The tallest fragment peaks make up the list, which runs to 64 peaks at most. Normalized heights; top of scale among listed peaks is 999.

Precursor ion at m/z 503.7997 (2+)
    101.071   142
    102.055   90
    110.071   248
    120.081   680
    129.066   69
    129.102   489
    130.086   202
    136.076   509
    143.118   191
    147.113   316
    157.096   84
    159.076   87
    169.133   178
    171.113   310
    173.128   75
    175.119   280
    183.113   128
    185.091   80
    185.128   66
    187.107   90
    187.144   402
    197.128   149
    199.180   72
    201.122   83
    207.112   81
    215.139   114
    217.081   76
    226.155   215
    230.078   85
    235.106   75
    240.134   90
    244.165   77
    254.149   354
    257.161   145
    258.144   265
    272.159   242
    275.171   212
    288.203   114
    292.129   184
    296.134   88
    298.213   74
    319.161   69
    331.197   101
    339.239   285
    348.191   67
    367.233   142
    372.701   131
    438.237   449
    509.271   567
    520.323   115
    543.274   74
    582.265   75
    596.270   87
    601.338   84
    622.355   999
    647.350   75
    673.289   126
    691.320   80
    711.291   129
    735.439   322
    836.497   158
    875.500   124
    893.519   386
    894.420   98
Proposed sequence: LGTILAYQK 0.99
Calculated monoisotopic mass: 1005.5859 Da; Error: -1.0 ppm; Share of listed intensity explained: 60%; Cleavages seen: 7 of 8; Neutral mass: 1005.585 Da; Specificity: one end was not made by the enzyme; Order not fixed by the main ion series: L1-G2
Peak identities:
| m/z | ion |
|---|---|
| 147.113 | y1 |
| 275.171 | y2 |
| 438.237 | y3 |
| 509.271 | y4 |
| 622.355 | y5 |
| 735.439 | y6 |
| 171.113 | b2 |
| 272.159 | b3 |
| 129.102 | y1-H2O |
| 130.086 | y1-NH3 |
| 257.161 | y2-H2O |
| 258.144 | y2-NH3 |
| 875.500 | y8-H2O |
| 254.149 | b3-H2O |
| 367.233 | b4-H2O |
| 143.118 | a2 |
| 244.165 | a3 |
| 159.076 | int(GT) |
| 185.128 | int(LA) |
| 187.144 | int(TI-CO) |
| 197.128 | int(TI-H2O) |
| 207.112 | int(AY-CO) |
| 215.139 | int(TI) |
| 235.106 | int(AY) |
| 292.129 | int(YQ) |
| 298.213 | int(ILA) |
| 348.191 | int(LAY) |
| 101.071 | immonium Q |
| 136.076 | immonium Y |

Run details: The material is from Mus musculus. Sample conditions: genotype: wild type; material: intestine; extract: integral membrane fraction (carbonate-extracted); time: adult. The protease used was trypsin.